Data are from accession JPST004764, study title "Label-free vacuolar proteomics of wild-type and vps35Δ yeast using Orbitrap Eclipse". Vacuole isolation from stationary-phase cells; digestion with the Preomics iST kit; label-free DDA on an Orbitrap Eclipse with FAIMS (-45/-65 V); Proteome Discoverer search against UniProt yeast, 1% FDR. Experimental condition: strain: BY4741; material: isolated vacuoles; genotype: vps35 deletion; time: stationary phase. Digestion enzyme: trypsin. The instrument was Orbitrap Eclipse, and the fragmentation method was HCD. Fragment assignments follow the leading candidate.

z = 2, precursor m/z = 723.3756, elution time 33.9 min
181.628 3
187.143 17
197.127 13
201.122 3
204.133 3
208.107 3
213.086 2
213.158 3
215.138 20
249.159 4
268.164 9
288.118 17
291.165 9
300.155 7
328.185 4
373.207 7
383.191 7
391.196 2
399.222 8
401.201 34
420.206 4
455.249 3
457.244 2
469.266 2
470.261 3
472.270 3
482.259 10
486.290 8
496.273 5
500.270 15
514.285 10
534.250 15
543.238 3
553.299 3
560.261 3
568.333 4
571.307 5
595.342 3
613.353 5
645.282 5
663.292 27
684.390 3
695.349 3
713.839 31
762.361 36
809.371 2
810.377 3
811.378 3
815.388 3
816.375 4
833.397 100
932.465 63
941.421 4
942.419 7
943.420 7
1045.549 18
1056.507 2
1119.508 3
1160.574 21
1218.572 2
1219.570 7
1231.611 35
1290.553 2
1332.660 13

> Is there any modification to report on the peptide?
Negative.

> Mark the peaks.
a2 = 187.143, b2-H2O = 197.127, y2 = 204.133, int(LV) = 213.158, b2 = 215.138, b3-H2O = 268.164, int(TAD) = 288.118, y3 = 291.165, int(ADL) = 300.155, int(DLV) = 328.185, a4 = 373.207, b4-H2O = 383.191, int(ADLV) = 399.222, b4 = 401.201, y4 = 420.206, a5 = 486.290, b5-H2O = 496.273, b5 = 514.285, y5 = 534.250, b6-H2O = 595.342, b6 = 613.353, y6-H2O = 645.282, y6 = 663.292, b7 = 684.390, y7 = 762.361, y8-H2O = 815.388, y8-NH3 = 816.375, y8 = 833.397, y9 = 932.465, y10 = 1045.549, y11 = 1160.574, y12 = 1231.611, y13 = 1332.660

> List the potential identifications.
1) ITADLVAVENESGK | 99%